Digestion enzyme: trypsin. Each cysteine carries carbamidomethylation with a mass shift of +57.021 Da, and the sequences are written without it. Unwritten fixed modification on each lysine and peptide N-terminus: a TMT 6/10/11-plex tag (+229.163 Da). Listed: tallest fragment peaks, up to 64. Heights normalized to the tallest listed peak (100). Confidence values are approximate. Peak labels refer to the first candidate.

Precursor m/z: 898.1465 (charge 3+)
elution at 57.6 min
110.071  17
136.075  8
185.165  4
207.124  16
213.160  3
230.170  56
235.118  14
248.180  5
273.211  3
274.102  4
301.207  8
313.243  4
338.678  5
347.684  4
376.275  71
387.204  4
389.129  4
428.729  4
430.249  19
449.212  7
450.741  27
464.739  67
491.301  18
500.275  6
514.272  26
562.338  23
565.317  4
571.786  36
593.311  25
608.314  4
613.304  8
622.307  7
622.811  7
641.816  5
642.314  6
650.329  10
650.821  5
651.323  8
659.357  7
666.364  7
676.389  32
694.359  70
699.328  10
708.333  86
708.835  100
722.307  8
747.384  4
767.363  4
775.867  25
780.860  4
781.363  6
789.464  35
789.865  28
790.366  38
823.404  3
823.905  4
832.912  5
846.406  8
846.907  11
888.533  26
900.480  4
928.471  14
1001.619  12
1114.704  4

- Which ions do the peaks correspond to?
  376.28 is y1; 491.30 is y2; 562.34 is y3; 789.46 is y5; 888.53 is y6; 1001.62 is y7; 1114.70 is y8; 301.21 is b1; 430.25 is b2; 593.31 is b3; 694.36 is b4; 928.47 is b6; 464.74 is b6(2+); 514.27 is b7(2+); 571.79 is b8(2+); 622.31 is b9(2+); 650.82 is b10(2+); 708.33 is b11(2+); 789.87 is b12(2+); 846.41 is b13(2+); 659.36 is y4-NH3; 613.30 is b9-H2O(2+); 641.82 is b10-H2O(2+); 699.33 is b11-H2O(2+); 780.86 is b12-H2O(2+); 273.21 is a1; 565.32 is a3; 666.36 is a4; 900.48 is a6; 185.17 is IV-CO internal; 207.12 is PH-CO internal; 213.16 is IV internal; 235.12 is PH internal; 274.10 is DTG internal; 389.13 is DTGD internal; 449.21 is PHVD internal; 110.07 is imm H; 136.08 is imm Y; 230.17 is intact tag; 622.81 is b9(2+) iso1; 642.31 is b10-H2O(2+) iso1; 708.84 is b11(2+) iso1; 781.36 is b12-H2O(2+) iso1; 790.37 is b12(2+) iso1; 846.91 is b13(2+) iso1

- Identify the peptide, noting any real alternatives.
  AEYTPHVDTGDYIIVLNADK
Probability: 0.99

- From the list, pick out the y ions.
  y1, y2, y3, y5, y6, y7 and y8.

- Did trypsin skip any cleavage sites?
  No missed sites.

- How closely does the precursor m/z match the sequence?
  Compared with the calculated m/z (898.1460), the error amounts to +0.6 ppm.

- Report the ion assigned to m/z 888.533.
  Assignment for m/z 888.533: y6, i.e. the last 6 residues (VLNADK), charge 1+.